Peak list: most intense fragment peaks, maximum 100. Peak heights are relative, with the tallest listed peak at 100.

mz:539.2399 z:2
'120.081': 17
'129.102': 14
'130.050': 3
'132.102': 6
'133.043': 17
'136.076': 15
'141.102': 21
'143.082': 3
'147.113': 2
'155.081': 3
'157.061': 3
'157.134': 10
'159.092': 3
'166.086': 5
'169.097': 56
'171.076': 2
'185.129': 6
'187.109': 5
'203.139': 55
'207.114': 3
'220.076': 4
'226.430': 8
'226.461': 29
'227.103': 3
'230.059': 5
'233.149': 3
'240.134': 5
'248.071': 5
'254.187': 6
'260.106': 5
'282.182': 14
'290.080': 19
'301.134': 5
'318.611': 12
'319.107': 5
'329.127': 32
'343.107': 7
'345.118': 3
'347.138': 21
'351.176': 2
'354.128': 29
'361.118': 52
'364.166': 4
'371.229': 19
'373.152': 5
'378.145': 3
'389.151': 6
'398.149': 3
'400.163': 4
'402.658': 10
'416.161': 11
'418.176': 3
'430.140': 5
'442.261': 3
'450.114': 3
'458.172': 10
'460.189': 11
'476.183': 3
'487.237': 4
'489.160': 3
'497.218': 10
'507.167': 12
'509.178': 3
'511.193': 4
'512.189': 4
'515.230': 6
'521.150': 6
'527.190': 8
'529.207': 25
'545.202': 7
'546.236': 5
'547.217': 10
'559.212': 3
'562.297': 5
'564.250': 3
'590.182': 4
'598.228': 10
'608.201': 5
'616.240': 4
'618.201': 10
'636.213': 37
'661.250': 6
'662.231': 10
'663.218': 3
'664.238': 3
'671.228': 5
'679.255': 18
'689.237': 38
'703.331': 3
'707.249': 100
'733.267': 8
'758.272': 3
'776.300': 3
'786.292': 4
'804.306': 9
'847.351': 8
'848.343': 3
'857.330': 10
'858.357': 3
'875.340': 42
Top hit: C[Carbamidomethyl]SVC[Carbamidomethyl]EAPAIA, 99%
Modified residues: carbamidomethylation on C1 and carbamidomethylation on C4
Formula: C43H72N12O16S2
Matched intensity: 51%
Bonds covered: 7 of 9
Stretches of unproven order: C1-S2, I9-A10
Interpreted peaks: 707.249 [b6], 203.139 [y2], 361.118 [int(C[Carbamidomethyl]EA)], 875.340 [b8], 689.237 [b6-H2O], 636.213 [b5], 329.127 [b3-H2O], 347.138 [b3], 371.229 [y4], 679.255 [a6], 133.043 [a1], 282.182 [int(PAI)], 507.167 [b4], 460.189 [int(VC[Carbamidomethyl]EA)], 458.172 [int(C[Carbamidomethyl]EAP)], 857.330 [b8-H2O], 618.201 [b5-H2O], 804.306 [b7], 343.107 [int(C[Carbamidomethyl]EA-H2O)], 185.129 [y2-H2O], 389.151 [int(VC[Carbamidomethyl]E)], 248.071 [b2], 240.134 [int(APA)], 230.059 [b2-H2O], 220.076 [a2], 786.292 [b7-H2O], 442.261 [y5], 489.160 [b4-H2O], 476.183 [int(SVC[Carbamidomethyl]E)]

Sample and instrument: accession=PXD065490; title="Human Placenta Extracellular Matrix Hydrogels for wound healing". Sample from Homo sapiens. Conditions of this sample: material: decellularized placental extracellular matrix. The digest was prepared with trypsin. Spectra from Orbitrap Exploris 480.